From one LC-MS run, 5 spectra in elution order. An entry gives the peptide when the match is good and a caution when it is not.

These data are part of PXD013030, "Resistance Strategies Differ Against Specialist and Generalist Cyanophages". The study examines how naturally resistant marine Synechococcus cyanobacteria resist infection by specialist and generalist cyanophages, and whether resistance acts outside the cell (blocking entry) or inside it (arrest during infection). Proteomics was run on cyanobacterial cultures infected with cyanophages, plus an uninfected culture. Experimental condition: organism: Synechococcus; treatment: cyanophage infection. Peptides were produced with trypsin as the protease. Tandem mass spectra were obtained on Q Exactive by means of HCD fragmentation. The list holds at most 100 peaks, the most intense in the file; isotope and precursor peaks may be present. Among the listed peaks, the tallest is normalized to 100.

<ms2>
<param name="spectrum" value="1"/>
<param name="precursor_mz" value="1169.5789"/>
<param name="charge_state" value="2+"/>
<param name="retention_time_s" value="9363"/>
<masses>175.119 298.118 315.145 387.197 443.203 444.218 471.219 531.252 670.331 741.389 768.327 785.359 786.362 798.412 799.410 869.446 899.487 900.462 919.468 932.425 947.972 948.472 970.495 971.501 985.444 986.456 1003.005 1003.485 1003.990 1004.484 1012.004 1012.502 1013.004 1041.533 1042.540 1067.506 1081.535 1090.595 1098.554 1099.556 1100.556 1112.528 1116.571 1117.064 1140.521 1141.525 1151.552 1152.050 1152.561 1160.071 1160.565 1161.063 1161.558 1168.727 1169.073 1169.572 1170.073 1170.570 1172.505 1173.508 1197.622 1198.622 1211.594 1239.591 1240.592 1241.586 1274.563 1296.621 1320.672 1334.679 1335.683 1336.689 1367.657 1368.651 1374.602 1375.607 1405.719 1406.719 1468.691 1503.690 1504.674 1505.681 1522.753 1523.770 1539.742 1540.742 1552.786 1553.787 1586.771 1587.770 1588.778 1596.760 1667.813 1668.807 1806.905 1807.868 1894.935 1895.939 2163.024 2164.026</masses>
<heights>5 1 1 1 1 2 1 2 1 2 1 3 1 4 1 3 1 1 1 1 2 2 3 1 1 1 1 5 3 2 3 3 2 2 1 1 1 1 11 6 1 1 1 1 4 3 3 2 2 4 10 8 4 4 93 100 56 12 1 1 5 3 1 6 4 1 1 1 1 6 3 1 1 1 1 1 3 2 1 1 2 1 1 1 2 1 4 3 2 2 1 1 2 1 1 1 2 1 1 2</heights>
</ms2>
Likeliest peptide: WQQGGLDFAHVGATAGPISGPDR picked at isotope +1
Confidence: 99%
Other possibilities: none close
Assignments:
  1169.572 precursor++ isotope
  1169.073 precursor++
  1170.073 precursor++ 2nd isotope
  1170.570 precursor++ 3rd isotope
  1098.554 y12
  1160.565 precursor-NH3++
  1161.063 precursor-NH3++ isotope
  1239.591 b11
  1334.679 y14
  1099.556 y12 isotope
  1197.622 y13
  175.119 y1
  1003.485 y21-NH3++
  1140.521 b10
  1552.786 y16
  1160.071 precursor-H2O++
  798.412 y8
  1240.592 b11 isotope
  1161.558 precursor-NH3++ 2nd isotope
  970.495 y10
  1335.683 y14 isotope
  1553.787 y16 isotope
  1405.719 y15
  1003.990 y21-NH3++ isotope
  1198.622 y13 isotope
  869.446 y9
  1012.502 y21++ isotope
  1141.525 b10 isotope
  1012.004 y21++
  785.359 b7
  531.252 y5
  947.972 y20++
  1667.813 y17
  1004.484 y21-NH3++ 2nd isotope
  948.472 y20++ isotope
  1406.719 y15 isotope
  741.389 y7
  1894.935 y20
  444.218 y4
  1041.533 y11
  1539.742 b15
  2164.026 b22 isotope
  1013.004 y21++ 2nd isotope
  315.145 b2
  1367.657 b13
  2163.024 b22
  1336.689 y14 2nd isotope
  1668.807 y17 isotope
  799.410 y8 isotope
  1100.556 y12 2nd isotope
  1895.939 y20 isotope
  1211.594 a11
  1540.742 b15 isotope
  1003.005 y21-H2O++
  1296.621 b12
  971.501 y10 isotope
  1368.651 b13 isotope
  443.203 b3
  1241.586 b11 2nd isotope
  1596.760 b16
  1468.691 b14
  1042.540 y11 isotope
  1806.905 b18
  1081.535 y12-NH3
  919.468 y19++
  786.362 b7 isotope
  932.425 b8
  1112.528 a10
  670.331 b6
  387.197 y3
  985.444 b9-H2O
  768.327 b7-NH3
  298.118 b2-NH3

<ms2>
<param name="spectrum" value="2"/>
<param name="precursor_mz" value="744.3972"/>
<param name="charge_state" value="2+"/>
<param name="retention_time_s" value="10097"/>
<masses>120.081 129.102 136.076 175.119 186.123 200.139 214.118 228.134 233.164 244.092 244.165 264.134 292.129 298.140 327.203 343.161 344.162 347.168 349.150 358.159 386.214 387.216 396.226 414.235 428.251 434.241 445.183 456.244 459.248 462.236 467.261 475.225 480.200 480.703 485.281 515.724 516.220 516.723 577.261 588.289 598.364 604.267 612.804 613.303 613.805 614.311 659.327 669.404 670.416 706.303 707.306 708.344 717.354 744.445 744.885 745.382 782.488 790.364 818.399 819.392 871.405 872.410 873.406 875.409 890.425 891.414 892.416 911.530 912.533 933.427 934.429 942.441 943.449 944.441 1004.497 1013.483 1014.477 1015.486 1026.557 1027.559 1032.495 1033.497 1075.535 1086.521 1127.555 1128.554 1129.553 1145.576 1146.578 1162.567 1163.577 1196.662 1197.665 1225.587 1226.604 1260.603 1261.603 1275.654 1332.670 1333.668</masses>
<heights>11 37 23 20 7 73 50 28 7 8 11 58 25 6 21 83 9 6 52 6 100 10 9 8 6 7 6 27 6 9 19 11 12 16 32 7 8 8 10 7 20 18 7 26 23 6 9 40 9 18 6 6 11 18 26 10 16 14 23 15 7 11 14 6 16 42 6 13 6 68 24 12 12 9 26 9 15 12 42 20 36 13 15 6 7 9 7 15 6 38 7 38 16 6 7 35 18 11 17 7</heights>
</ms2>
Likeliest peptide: [Carbamidomethyl]-AYGIDEIALVPGGR
Confidence: 65%
Other possibilities: none close
Assignments:
  386.214 y4
  264.134 a2
  349.150 b3
  1026.557 y10
  669.404 y7
  1196.662 y12
  485.281 y5
  292.129 b2
  136.076 immonium Y
  175.119 y1
  598.364 y6
  1027.559 y10 isotope
  706.303 b6
  1197.665 y12 isotope
  782.488 y8
  890.425 b8
  819.392 b7
  911.530 y9
  872.410 b8-H2O
  387.216 y4 isotope
  577.261 b5
  462.236 b4
  434.241 a4
  912.533 y9 isotope
  707.306 b6 isotope
  358.159 internal-IDE

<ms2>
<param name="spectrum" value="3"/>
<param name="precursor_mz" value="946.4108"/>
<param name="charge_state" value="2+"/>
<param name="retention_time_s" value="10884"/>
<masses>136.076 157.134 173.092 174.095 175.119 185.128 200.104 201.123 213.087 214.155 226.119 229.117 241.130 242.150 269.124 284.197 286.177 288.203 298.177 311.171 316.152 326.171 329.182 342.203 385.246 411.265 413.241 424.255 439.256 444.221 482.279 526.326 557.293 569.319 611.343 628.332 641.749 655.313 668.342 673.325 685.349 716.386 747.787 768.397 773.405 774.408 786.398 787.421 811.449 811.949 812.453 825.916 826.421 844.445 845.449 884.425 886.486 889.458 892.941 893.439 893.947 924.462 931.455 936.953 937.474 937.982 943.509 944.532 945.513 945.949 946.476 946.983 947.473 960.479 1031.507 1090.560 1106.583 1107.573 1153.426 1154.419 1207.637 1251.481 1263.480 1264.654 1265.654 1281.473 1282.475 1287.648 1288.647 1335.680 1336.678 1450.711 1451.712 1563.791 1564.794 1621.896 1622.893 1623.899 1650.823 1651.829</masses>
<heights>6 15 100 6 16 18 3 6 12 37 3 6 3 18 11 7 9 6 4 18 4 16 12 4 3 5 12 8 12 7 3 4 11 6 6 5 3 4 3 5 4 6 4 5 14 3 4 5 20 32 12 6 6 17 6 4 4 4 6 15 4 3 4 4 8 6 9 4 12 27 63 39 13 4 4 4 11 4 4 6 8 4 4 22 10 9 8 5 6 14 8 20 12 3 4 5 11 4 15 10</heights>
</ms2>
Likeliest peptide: AIVELSDEQDQPDLLPG with an iron(III) ion in place of three protons (+52.911 Da); the site is not settled
Confidence: 90%
Other possibilities: none close
Assignments:
  173.092 y2
  185.128 b2
  326.171 internal-PDL
  157.134 a2
  439.256 internal-PDLL
  413.241 b4
  1281.473 b11
  286.177 y3
  1282.475 b11 isotope
  284.197 b3
  174.095 y2 isotope
  611.343 y6
  1153.426 b10
  1263.480 b11-H2O
  342.203 internal-IVE
  526.326 b5
  385.246 a4

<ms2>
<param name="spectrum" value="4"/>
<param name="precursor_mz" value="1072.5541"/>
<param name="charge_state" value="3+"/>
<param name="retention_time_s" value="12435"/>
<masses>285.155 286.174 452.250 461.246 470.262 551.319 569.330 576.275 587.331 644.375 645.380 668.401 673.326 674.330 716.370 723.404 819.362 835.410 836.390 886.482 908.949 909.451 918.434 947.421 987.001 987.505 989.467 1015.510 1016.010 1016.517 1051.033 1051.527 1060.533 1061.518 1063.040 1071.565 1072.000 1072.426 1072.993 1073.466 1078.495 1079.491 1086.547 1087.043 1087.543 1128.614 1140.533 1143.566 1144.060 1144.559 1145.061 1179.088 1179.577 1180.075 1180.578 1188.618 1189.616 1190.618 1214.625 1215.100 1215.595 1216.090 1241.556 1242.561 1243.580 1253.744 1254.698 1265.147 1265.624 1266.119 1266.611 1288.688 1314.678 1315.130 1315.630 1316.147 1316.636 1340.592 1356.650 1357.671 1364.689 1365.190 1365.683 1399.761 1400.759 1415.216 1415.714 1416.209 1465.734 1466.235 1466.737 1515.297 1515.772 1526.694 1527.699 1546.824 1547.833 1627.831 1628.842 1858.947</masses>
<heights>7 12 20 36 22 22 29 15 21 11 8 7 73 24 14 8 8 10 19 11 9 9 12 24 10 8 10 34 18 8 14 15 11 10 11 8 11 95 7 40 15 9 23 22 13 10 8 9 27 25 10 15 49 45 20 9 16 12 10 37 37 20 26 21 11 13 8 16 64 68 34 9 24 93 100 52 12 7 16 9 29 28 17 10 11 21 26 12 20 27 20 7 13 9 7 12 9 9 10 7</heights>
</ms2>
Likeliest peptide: SVVTTVVTAADAAGRFPSQNDLEAVQGN[Deamidated]IQR
Confidence: 55%
Other possibilities: SVVTTVVTAADAAGRFPSQNDLEAVQGNIQ[Deamidated]R - 15%; SVVTTVVTAADAAGRFPSQNDLEAVQ[Deamidated]GNIQR - 15%
Assignments (top candidate):
  1266.119 y24++ isotope
  1265.624 y24++
  1179.577 y22++
  1180.075 y22++ isotope
  1215.100 y23++
  1215.595 y23++ isotope
  1015.510 y9
  1266.611 y24++ 2nd isotope
  1364.689 y26++
  569.330 b6-H2O
  1365.190 y26++ isotope
  1466.235 y28++ isotope
  1144.060 y21++
  1415.714 y27++ isotope
  1144.559 y21++ isotope
  1314.678 b26++
  1086.547 y20++
  1087.043 y20++ isotope
  470.262 b5-H2O
  587.331 b6
  1415.216 y27++
  1466.737 y28++ 2nd isotope
  1180.578 y22++ 2nd isotope
  1216.090 y23++ 2nd isotope
  1465.734 y28++
  1365.683 y26++ 2nd isotope
  1051.527 y19++ isotope
  716.370 y6
  1051.033 y19++
  1087.543 y20++ 2nd isotope
  1546.824 b16
  1416.209 y27++ 2nd isotope
  286.174 b3
  886.482 y8
  1400.759 b15 isotope
  835.410 y15++
  1399.761 b15
  1145.061 y21++ 2nd isotope
  1128.614 y10
  987.001 b20++
  1547.833 b16 isotope
  908.949 y16++
  909.451 y16++ isotope
  1357.671 y12
  1016.517 y9 isotope
  987.505 b20++ isotope
  668.401 b7-H2O
  285.155 internal-VQG
  1515.297 y29++

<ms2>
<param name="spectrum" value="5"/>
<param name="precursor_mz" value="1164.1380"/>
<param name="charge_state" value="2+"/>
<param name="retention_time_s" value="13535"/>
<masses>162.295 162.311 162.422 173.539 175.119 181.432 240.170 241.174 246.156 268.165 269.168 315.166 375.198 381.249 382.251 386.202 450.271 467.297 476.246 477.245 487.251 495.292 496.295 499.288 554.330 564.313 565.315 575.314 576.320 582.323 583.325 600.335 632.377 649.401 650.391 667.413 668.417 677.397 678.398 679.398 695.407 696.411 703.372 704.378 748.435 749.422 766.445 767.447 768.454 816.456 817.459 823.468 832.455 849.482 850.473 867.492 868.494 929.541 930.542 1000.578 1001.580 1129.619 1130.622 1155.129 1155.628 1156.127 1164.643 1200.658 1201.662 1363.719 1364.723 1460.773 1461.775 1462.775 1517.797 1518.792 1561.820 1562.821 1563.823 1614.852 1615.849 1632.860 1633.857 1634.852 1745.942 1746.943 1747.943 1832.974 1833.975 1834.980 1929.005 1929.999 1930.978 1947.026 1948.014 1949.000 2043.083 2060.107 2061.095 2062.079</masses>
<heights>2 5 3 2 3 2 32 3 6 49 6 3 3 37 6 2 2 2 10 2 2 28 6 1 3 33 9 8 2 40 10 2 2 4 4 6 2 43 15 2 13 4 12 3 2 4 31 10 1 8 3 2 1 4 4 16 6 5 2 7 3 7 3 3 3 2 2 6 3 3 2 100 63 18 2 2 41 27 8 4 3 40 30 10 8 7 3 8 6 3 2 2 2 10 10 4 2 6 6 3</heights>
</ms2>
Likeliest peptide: [Carbamidomethyl]-PLLNSLATPYAEALLQVTEAR
Confidence: 75%
Other possibilities: none close
Assignments:
  1460.773 y13
  1461.775 y13 isotope
  268.165 b2
  677.397 b6-H2O
  1561.820 y14
  582.323 b5
  1632.860 y15
  381.249 b3
  564.313 b5-H2O
  240.170 a2
  766.445 b7
  1633.857 y15 isotope
  495.292 b4
  1562.821 y14 isotope
  1462.775 y13 2nd isotope
  867.492 b8
  678.398 b6-H2O isotope
  695.407 b6
  703.372 y6
  583.325 b5 isotope
  767.447 b7 isotope
  1947.026 y18
  476.246 y4
  1634.852 y15 2nd isotope
  1948.014 y18 isotope
  565.315 b5-H2O isotope
  1563.823 y14 2nd isotope
  1745.942 y16
  816.456 y7
  575.314 y5
  1832.974 y17
  1000.578 y9
  1746.943 y16 isotope
  1129.619 y10
  2060.107 y19
  496.295 b4 isotope
  667.413 a6
  1833.975 y17 isotope
  2061.095 y19 isotope
  382.251 b3 isotope
  246.156 y2
  868.494 b8 isotope
  269.168 b2 isotope
  1200.658 y11
  929.541 y8
  850.473 b8-NH3
  849.482 b8-H2O
  749.422 b7-NH3
  696.411 b6 isotope
  1614.852 y15-H2O
  1363.719 y12
  1155.628 precursor-H2O++ isotope
  175.119 y1
  1615.849 y15-H2O isotope
  1001.580 y9 isotope
  704.378 y6 isotope
  315.166 internal-LNS
  1130.622 y10 isotope
  241.174 a2 isotope
  1201.662 y11 isotope
  375.198 y3
  554.330 a5
  817.459 y7 isotope
  1747.943 y16 2nd isotope
  1834.980 y17 2nd isotope
  1155.129 precursor-H2O++
  467.297 a4
  679.398 b6-H2O 2nd isotope
  1929.999 y18-NH3
  1364.723 y12 isotope
  1156.127 precursor-H2O++ 2nd isotope
  748.435 b7-H2O
  576.320 y5 isotope
  930.542 y8 isotope
  668.417 a6 isotope
  477.245 y4 isotope
  2043.083 y19-NH3
  1929.005 y18-H2O
  386.202 internal-NSLA
  768.454 b7 2nd isotope